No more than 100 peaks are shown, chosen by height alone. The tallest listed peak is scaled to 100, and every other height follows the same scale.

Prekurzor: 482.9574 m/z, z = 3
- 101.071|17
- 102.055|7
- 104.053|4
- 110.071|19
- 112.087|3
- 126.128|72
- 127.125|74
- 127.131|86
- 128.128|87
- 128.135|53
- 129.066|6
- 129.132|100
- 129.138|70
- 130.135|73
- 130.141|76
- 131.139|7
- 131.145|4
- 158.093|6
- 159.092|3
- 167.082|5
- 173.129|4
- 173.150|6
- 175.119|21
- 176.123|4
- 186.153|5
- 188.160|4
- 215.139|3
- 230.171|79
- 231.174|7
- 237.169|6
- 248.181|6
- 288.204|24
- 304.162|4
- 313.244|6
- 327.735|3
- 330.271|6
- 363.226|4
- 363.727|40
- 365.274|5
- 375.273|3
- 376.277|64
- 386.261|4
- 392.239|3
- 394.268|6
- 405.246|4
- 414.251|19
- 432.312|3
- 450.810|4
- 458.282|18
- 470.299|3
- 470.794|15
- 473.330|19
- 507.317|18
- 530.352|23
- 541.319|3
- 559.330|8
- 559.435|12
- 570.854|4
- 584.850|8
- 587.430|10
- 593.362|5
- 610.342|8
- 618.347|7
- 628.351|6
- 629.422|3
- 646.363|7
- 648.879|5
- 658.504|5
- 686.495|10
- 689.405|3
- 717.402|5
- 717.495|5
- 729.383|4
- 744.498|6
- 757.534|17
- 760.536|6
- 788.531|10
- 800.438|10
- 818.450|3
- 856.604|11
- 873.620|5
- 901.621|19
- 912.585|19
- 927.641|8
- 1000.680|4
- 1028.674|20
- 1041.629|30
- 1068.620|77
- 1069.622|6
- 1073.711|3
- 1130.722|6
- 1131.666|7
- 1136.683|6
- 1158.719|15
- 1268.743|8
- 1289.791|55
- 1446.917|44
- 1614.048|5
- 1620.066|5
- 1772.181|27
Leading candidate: [+229.1629]-K[+100.0160]TSATVGPK[+229.1629] (confidence 0.90)
Mods: a TMT 6/10/11-plex tag on the N-terminus, succinylation on K1 and a TMT 6/10/11-plex tag on K9 | Formula: C58[13C]8H113N13[15N]2O20 | Theoretical neutral mass: 1445.8495 Da | Precursor error: +0.6 ppm | Bonds covered: 8 of 8 | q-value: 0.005 | From protein: Histone H2AX (H2AX, P16104) | Residues: 120-128 | Protein's organism: Homo sapiens | Stretches of unproven order: none
Matched peaks: 126.128 tag reporter | 127.125 tag reporter | 127.131 tag reporter | 128.128 tag reporter | 128.135 tag reporter | 129.132 tag reporter | 129.138 tag reporter | 130.135 tag reporter | 130.141 tag reporter | 131.139 tag reporter | 131.145 tag reporter | 230.171 tag ion | 231.174 tag ion iso1 | 237.169 y2++ | 376.277 y1 | 458.282 b1 | 473.330 y2 | 530.352 y3 | 541.319 b2-H2O | 559.330 b2 | 628.351 b3-H2O | 629.422 y4 | 646.363 b3 | 689.405 a4 | 717.402 b4 | 800.438 b5-H2O | 818.450 b5

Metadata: The sample derives from Homo sapiens. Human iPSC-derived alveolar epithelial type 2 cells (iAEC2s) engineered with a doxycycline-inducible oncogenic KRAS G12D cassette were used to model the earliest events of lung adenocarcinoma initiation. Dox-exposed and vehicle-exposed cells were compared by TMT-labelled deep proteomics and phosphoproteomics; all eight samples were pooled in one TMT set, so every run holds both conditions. Recorded for this sample: strain: iPSC line with NKX2-1 GFP and SFTPC tdTomato reporters; material: iPSC-derived alveolar epithelial type 2 cells; genotype: doxycycline-inducible KRAS G12D in AAVS1; extract: whole proteome; tmt mix: doxycycline vs vehicle. Protein digestion was performed with trypsin. Spectra from Q Exactive HF-X. The software merged each recognised isotope cluster into one peak at charge 1.